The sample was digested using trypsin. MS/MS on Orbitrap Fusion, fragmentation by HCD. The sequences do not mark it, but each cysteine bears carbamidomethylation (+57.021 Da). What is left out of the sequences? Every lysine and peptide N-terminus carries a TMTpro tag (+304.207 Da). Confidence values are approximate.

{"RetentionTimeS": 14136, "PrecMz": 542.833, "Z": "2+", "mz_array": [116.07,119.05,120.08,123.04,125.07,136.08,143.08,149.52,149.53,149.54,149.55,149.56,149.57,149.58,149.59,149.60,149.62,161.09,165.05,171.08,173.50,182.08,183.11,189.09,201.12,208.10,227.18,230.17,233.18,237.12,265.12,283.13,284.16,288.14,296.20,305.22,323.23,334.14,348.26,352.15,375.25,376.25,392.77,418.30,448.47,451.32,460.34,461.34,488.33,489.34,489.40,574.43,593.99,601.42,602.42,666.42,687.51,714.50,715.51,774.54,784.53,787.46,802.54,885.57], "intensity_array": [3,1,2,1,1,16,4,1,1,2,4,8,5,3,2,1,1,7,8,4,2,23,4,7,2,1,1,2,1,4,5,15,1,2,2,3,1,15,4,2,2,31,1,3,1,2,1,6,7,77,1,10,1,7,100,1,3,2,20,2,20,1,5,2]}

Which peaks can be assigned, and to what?
b3 = 602.42, b2 = 489.34, b1 = 376.25, y1 = 182.08, b5-H2O = 784.53, b4 = 715.51, Imm-Y = 136.08, y2 = 283.13, a3 = 574.43, ST internal = 189.09, ST-CO internal = 161.09, a2 = 461.34, b5 = 802.54, y2-H2O = 265.12, LS-H2O internal = 183.11, a1 = 348.26, ST-H2O internal = 171.08, intact tag = 305.22, a4 = 687.51, y3-H2O = 352.15, a5 = 774.54, b6-H2O = 885.57, LS internal = 201.12, LL internal = 227.18

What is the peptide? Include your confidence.
* ALLLSTY [firm]

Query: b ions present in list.
b1, b2, b3, b4 and b5.

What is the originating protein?
AP-2 complex subunit alpha-1 (Ap2a1, P17426), residues 539 to 545; the same sequence is also encoded elsewhere (other genes: 1).